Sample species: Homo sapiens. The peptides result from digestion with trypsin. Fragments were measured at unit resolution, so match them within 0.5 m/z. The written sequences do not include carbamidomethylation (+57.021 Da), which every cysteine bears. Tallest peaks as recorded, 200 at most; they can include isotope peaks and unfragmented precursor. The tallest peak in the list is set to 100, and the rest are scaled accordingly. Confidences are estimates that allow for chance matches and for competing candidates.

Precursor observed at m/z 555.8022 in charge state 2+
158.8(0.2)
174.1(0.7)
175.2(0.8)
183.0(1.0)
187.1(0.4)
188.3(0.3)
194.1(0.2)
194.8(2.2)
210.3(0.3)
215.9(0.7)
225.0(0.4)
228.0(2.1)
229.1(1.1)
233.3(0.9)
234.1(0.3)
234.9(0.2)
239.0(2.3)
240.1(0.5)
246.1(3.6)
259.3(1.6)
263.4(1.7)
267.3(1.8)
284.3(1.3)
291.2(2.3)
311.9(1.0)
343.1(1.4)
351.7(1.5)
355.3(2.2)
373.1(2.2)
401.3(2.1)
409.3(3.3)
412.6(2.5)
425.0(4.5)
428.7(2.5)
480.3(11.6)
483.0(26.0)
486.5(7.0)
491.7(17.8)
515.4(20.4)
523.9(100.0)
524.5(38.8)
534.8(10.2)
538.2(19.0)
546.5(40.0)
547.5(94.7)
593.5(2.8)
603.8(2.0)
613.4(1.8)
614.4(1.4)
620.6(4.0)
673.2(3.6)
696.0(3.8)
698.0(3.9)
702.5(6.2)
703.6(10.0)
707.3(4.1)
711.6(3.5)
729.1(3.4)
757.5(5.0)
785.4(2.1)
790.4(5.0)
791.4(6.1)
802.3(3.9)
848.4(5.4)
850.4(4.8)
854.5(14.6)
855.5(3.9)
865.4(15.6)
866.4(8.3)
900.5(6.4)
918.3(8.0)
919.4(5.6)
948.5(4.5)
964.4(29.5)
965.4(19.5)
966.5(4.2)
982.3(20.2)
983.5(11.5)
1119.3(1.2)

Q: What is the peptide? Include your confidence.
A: KQM[Oxidation]NLAYVK (firm, 99%)

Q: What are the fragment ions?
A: [(239.0, "b2-H2O"), (246.1, "y2"), (409.3, "y3"), (480.3, "y4"), (491.7, "y8++"), (546.5, "precursor-H2O++"), (593.5, "y5"), (702.5, "b6"), (707.3, "y6"), (848.4, "b7-NH3"), (854.5, "y7"), (855.5, "y7 isotope"), (865.4, "b7"), (866.4, "b7 isotope"), (964.4, "b8"), (965.4, "b8 isotope"), (982.3, "y8"), (983.5, "y8 isotope")]

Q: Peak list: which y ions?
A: y2, y3, y4, y5, y6, y7 and y8.